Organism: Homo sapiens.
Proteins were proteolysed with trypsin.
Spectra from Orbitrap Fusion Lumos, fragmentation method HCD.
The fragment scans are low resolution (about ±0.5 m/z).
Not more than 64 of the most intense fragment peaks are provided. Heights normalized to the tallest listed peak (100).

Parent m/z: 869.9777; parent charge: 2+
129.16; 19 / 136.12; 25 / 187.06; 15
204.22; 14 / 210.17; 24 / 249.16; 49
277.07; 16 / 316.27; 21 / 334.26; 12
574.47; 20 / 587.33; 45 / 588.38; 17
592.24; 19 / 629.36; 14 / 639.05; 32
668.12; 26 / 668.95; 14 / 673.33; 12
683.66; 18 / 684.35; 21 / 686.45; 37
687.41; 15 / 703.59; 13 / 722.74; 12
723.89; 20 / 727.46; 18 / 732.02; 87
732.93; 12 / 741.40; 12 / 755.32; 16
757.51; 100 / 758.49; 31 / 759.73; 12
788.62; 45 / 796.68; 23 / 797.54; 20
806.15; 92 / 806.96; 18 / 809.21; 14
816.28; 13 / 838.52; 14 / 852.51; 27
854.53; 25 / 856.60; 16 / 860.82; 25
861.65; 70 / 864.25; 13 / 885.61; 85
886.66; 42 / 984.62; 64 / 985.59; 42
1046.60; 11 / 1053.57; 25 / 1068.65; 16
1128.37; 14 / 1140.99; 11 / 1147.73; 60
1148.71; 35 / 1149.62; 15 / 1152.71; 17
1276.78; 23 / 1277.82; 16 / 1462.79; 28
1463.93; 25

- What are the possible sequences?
  - YLGEEYVKAVGNLRK, 0.99

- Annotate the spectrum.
  129.16 y1-H2O; 249.16 a2; 277.07 b2; 316.27 b3-H2O; 334.26 b3; 574.47 y10(2+); 587.33 y5; 588.38 y5 M+1; 592.24 b5; 639.05 y11(2+); 686.45 y6; 687.41 y6 M+1; 703.59 y12(2+); 727.46 a6; 732.02 y13(2+); 755.32 b6; 757.51 y7; 758.49 y7 M+1; 788.62 y14(2+); 854.53 b7; 860.82 parent-H2O(2+); 885.61 y8; 886.66 y8 M+1; 984.62 y9; 985.59 y9 M+1; 1053.57 b9; 1147.73 y10; 1148.71 y10 M+1; 1152.71 b10; 1276.78 y11; 1277.82 y11 M+1; 1462.79 y13; 1463.93 y13 M+1

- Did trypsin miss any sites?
  Yes; the enzyme missed 2, after K8 and R14.

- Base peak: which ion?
  At m/z 757.51: y7, corresponding to the last 7 residues (AVGNLRK), charge 1+.

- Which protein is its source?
  Serotransferrin (TF, P02787), residues 669 to 683.

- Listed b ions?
  b2, b3, b5, b6, b7, b9 and b10.